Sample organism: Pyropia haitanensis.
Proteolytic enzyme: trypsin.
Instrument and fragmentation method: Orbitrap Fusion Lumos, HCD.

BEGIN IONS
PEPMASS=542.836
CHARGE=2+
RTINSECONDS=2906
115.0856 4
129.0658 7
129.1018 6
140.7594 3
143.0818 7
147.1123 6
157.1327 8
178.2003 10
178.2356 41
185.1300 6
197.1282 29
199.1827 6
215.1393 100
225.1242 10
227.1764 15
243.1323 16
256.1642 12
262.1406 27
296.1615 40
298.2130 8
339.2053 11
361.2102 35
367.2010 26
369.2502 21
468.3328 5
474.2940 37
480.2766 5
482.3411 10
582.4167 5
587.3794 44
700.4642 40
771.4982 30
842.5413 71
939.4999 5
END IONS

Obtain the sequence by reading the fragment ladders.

A precursor at m/z 542.836 with charge 2+ means a neutral mass of 1083.657 Da.

Starting from water plus a proton (19.018), the y series reads from the C-terminus:
y1 147.1123: +128.0945 = K
y2 262.1406: +115.0283 = D
y3 361.2102: +99.0696 = V
y4 474.2940: +113.0838 = L/I
y5 587.3794: +113.0854 = L/I
y6 700.4642: +113.0848 = L/I
y7 771.4982: +71.0340 = A
y8 842.5413: +71.0431 = A
From the end of the y ladder to the whole peptide (MH+): 242.12 = a gap, perhaps E + L/I, or K + N

Partial sequence: <gap 242.12>AALLLVDK. Leu and Ile weigh the same, so both are written L.

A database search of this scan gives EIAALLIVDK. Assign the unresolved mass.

EI accounts for the 242.12 gap (calc. 242.127).
Total: 1083.654 Da calculated, 1083.657 Da from the precursor.

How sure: near certain
Ions assigned:
internal AA-CO: 115.0856
y1-H2O: 129.1018
internal AA: 143.0818
y1: 147.1123
internal IA-CO: 157.1327
internal IA: 185.1300
internal LL-CO: 199.1827
a2: 215.1393
b2-H2O: 225.1242
internal LL: 227.1764
b2: 243.1323
internal IAA: 256.1642
y2: 262.1406
b3-H2O: 296.1615
internal ALL: 298.2130
y3: 361.2102
b4-H2O: 367.2010
internal IAAL: 369.2502
y4: 474.2940
y5: 587.3794
y6: 700.4642
y7: 771.4982
y8: 842.5413